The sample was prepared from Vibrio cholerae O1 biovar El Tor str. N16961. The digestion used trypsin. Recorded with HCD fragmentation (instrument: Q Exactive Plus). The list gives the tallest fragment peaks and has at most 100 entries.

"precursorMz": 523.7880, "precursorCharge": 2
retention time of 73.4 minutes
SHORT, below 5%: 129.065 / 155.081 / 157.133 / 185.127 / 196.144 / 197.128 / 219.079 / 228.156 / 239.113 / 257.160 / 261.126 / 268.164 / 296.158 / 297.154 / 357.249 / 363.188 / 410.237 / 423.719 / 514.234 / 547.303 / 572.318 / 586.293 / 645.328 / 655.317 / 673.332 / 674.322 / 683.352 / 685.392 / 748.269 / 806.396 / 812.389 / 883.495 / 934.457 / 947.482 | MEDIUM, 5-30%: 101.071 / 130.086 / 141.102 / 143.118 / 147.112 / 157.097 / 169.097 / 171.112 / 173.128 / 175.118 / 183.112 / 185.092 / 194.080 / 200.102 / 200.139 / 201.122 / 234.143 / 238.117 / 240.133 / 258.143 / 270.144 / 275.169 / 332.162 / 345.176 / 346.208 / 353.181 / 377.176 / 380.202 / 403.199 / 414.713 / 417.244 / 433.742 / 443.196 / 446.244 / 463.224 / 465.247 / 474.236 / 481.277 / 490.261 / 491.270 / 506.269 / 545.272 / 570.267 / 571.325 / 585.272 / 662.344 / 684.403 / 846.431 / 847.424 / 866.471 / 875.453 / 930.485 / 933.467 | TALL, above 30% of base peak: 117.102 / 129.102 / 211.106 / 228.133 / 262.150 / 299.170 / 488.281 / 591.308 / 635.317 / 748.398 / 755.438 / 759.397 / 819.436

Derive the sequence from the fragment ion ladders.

For precursor m/z 523.7880 and charge 2+: neutral mass 1045.561 Da.

y ions, from the C-terminus, starting at water plus a proton (19.018):
y1 147.112: +128.094 = K
y2 275.169: +128.057 = Q
y3 346.208: +71.039 = A
y4 417.244: +71.036 = A
y5 488.281: +71.037 = A
y6 635.317: +147.036 = M(+15.99)
y7 748.398: +113.081 = L/I
y8 819.436: +71.038 = A
Spacing between the final y ion and MH+: 227.13 = a gap, perhaps A + R, or L/I + N, or Q + V

b ions: N-terminus first, starting mass one proton (1.007):
b2 228.133: +227.126 = a gap, perhaps A + R, or L/I + N, or Q + V
b3 299.170: +71.037 = A

Putting the steps together: <gap 227.126>ALM(+15.99)AAAQK. This is not a full sequence. Read L as L or I.

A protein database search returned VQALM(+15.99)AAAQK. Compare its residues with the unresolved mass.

227.126 = VQ (calculated 227.127)
Its calculated mass is 1045.559 Da, and the precursor gives 1045.561.

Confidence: very strong
What each peak is:
m/z 147.112: y(1)
m/z 275.169: y(2)
m/z 346.208: y(3)
m/z 417.244: y(4)
m/z 488.281: y(5)
m/z 635.317: y(6)
m/z 748.398: y(7)
m/z 819.436: y(8)
m/z 228.133: b(2)
m/z 299.170: b(3)
m/z 129.102: y(1)-H2O
m/z 130.086: y(1)-NH3
m/z 257.160: y(2)-H2O
m/z 258.143: y(2)-NH3
m/z 684.403: y(7)-CH4SO
m/z 755.438: y(8)-CH4SO
m/z 883.495: y(9)-CH4SO
m/z 211.106: b(2)-NH3
m/z 683.352: b(7)-H2O
m/z 200.139: a(2)
m/z 332.162: int. ALM(+15.99)
m/z 403.199: int. ALM(+15.99)A
m/z 101.071: Imm-Q